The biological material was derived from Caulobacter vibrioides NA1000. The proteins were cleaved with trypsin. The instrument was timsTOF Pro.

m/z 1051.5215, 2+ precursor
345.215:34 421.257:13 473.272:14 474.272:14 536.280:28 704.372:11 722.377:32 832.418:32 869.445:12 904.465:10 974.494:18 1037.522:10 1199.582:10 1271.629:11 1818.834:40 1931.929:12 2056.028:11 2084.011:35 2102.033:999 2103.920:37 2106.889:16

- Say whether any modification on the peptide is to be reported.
  No, none.

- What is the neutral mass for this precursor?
  First m/z − 1.00728, then × 2: 2101.028 Da.

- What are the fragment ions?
  y3 at 345.215, b4 at 421.257, y5 at 473.272, b5 at 536.280, b7-H2O at 704.372, b7 at 722.377, y8 at 832.418, b8 at 869.445, y10 at 974.494, b11 at 1199.582, y17 at 1818.834, y18 at 1931.929, p at 2102.033

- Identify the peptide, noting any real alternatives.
  1. VAIHDSVFMQAAPFDGAPTK (prob. 0.99)

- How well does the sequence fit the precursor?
  With a calculated m/z of 1051.5224, the error comes to -0.9 ppm.